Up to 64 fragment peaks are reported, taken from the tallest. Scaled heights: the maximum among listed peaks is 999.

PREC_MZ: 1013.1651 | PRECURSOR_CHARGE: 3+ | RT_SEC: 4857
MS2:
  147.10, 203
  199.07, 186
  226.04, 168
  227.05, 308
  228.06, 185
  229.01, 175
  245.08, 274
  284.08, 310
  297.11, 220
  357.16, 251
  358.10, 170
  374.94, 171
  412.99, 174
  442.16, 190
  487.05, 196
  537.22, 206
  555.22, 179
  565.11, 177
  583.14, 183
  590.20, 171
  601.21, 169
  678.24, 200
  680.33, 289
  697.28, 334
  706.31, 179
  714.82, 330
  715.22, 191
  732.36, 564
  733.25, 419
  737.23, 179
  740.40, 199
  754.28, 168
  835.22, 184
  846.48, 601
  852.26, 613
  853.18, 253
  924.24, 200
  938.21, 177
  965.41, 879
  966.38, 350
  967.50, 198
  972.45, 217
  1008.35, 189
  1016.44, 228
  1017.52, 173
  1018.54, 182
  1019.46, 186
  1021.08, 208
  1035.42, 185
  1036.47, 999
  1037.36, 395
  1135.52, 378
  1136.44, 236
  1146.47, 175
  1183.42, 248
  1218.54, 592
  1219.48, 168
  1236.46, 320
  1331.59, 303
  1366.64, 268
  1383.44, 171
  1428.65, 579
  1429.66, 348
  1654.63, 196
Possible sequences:
* ALDENGHDLAVTFPEPGEEGLNPFLEVK [99%]
Calculated monoisotopic mass: 3036.4716 Da
Precursor error: +0.6 ppm
Bonds covered: 13 of 27
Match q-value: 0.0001
Observed mass: 3036.473 Da
Peak identities:
1036.47,b_10+
965.41,b_9+
852.26,b_8+
846.48,y_7+
1218.54,b_12-H2O+
1428.65,y_13+
732.36,y_6+
1037.36,b_10+ isotope
1135.52,b_11+
966.38,b_9+ isotope
1429.66,y_13+ isotope
714.82,y_13++
1236.46,b_12+
1331.59,y_12+
1366.64,b_13-NH3+
853.18,b_8+ isotope
357.16,y_3-H2O+
1136.44,b_11+ isotope
1016.44,y_9+
147.10,y_1+
1654.63,y_15+
1019.46,b_10-NH3+
835.22,b_8-NH3+
583.14,b_6-NH3+
737.23,b_7+
1017.52,y_9+ isotope

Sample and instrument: Digestion of the proteins employed trypsin. The fragmentation method was HCD. The fragment scans are low resolution (about ±0.5 m/z).